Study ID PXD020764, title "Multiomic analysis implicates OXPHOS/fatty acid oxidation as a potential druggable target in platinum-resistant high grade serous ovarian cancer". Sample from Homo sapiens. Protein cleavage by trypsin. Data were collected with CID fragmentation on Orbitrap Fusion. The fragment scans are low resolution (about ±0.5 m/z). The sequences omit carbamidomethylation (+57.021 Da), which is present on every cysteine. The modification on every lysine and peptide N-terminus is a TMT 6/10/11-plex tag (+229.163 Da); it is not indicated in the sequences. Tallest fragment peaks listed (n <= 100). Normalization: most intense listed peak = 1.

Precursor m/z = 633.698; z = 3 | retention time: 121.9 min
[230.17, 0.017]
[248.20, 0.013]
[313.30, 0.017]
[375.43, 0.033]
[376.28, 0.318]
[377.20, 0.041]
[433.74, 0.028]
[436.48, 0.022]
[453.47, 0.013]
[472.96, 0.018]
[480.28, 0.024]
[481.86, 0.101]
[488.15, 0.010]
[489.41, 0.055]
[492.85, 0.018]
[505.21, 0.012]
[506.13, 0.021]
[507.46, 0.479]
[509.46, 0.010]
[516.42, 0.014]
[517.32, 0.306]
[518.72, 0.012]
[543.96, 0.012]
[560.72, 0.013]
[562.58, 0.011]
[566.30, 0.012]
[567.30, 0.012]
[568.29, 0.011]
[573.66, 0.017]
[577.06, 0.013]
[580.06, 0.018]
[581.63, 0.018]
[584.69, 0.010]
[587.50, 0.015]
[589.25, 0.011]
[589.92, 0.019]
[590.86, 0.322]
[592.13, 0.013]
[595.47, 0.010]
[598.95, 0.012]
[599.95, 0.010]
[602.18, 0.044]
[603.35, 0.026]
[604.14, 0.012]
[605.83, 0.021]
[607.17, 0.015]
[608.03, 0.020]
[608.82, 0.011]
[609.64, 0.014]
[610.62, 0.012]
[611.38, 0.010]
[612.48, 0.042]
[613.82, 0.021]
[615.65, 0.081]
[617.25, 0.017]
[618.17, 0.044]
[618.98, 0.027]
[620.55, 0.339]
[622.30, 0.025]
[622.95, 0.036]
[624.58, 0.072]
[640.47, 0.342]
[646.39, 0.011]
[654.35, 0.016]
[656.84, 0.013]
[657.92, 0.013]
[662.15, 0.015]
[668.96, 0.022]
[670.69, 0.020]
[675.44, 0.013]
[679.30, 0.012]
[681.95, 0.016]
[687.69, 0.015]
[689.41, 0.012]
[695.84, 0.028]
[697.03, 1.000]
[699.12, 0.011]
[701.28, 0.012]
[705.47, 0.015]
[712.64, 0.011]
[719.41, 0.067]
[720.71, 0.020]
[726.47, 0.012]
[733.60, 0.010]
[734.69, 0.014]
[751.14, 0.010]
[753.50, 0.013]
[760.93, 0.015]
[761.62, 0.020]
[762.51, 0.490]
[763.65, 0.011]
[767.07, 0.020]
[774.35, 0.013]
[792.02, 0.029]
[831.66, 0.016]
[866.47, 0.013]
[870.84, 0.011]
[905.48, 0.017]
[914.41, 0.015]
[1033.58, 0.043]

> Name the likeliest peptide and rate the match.
YSPSQIGAFVLMK (firm)

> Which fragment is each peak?
376.28 (y1+); 377.20 (y1+ 13C); 433.74 (y5++); 480.28 (b2+); 481.86 (b7++); 507.46 (y2+); 517.32 (b8++); 590.86 (b9++); 620.55 (y3+); 640.47 (b10++); 697.03 (b11++); 719.41 (y4+); 762.51 (b12++); 1033.58 (b8+)

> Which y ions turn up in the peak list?
y1, y2, y3, y4 and y5.

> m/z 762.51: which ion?
m/z 762.51: b12++, the first 12 residues (YSPSQIGAFVLM), charge 2+.

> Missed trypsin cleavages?
No missed sites.

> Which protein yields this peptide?
Stress-70 protein, mitochondrial (HSPA9, P38646), residues 161 to 173.